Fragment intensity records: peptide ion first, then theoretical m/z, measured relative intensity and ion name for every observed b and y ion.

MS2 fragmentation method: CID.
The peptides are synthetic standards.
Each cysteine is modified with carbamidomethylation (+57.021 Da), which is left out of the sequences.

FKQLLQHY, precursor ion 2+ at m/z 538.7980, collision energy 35
448.261 = 100% b7²⁺
517.313 = 71% b4
758.456 = 44% b6
447.199 = 36% y3
319.140 = 32% y2
895.515 = 23% b7
182.081 = 18% y1
673.367 = 18% y5
630.397 = 15% b5
801.425 = 15% y6
560.283 = 14% y4
276.171 = 9% b2
404.229 = 8% b3
259.160 = 5% b4²⁺
379.732 = 3% b6²⁺
465.264 = 3% y7²⁺

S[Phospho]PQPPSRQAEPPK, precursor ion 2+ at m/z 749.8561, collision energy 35
666.357 = 100% y12²⁺
553.801 = 42% y10²⁺
1106.595 = 33% y10
617.831 = 28% y11²⁺
341.218 = 23% y3
1158.494 = 16% b10
393.117 = 4% b3
628.277 = 3% b11²⁺
244.166 = 2% y2
669.357 = 1% y6
1029.451 = 1% b9

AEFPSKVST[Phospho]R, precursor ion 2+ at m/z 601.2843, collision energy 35
501.244 = 100% y8²⁺
443.165 = 37% y3
854.413 = 30% y7
379.184 = 25% y6²⁺
427.710 = 22% y7²⁺
542.233 = 15% y4
348.155 = 8% b3
565.766 = 8% y9²⁺
201.087 = 7% b2
757.360 = 7% y6
532.240 = 6% b5
759.404 = 6% b7
445.208 = 5% b4
514.228 = 5% b9²⁺
846.436 = 5% b8
175.119 = 4% y1
356.133 = 3% y2
660.335 = 3% b6
1001.482 = 3% y8
423.721 = 2% b8²⁺
670.328 = 2% y5
335.668 = 1% y5²⁺
1027.450 = 1% b9

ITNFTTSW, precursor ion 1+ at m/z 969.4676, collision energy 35
765.378 = 100% b7
678.346 = 65% b6
577.298 = 44% b5
755.336 = 32% y6
476.250 = 31% b4
641.293 = 23% y5
494.225 = 22% y4
329.182 = 6% b3
856.384 = 5% y7
292.129 = 4% y2
393.177 = 4% y3

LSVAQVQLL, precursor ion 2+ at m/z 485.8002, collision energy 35
472.313 = 100% y4
598.356 = 92% b6
373.245 = 85% y3
499.287 = 62% b5
839.499 = 62% b8
726.414 = 46% b7
245.186 = 38% y2
371.229 = 15% b4
600.372 = 15% y5

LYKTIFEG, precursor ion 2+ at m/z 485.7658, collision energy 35
694.377 = 100% y6
448.250 = 58% b7²⁺
277.155 = 41% b2
619.381 = 31% b5
766.450 = 30% b6
352.150 = 24% y3
857.440 = 14% y7
566.282 = 12% y5
205.082 = 7% y2
405.250 = 7% b3
383.729 = 4% b6²⁺
465.234 = 3% y4
506.297 = 3% b4
895.492 = 1% b7

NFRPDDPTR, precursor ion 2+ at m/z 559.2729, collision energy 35
745.326 = 100% b6
373.219 = 87% y3
630.299 = 18% b5
488.246 = 13% y4
700.326 = 4% y6
175.119 = 3% y1
418.220 = 3% b3
943.427 = 2% b8

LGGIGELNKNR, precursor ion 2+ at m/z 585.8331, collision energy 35
830.448 = 100% y7
529.291 = 81% y10²⁺
500.780 = 54% y9²⁺
644.384 = 35% y5
531.300 = 34% y4
415.728 = 30% y7²⁺
773.426 = 21% y6
472.270 = 20% y8²⁺
417.257 = 13% y3
228.134 = 11% b3
341.218 = 11% b4
289.162 = 9% y2
527.282 = 8% b6
398.240 = 7% b5
498.777 = 7% b10²⁺
882.504 = 6% b9
996.547 = 5% b10
387.217 = 4% y6²⁺
171.113 = 3% b2
441.756 = 3% b9²⁺
640.366 = 3% b7
754.409 = 3% b8
1000.553 = 3% y9
1057.575 = 3% y10
175.119 = 2% y1
943.532 = 1% y8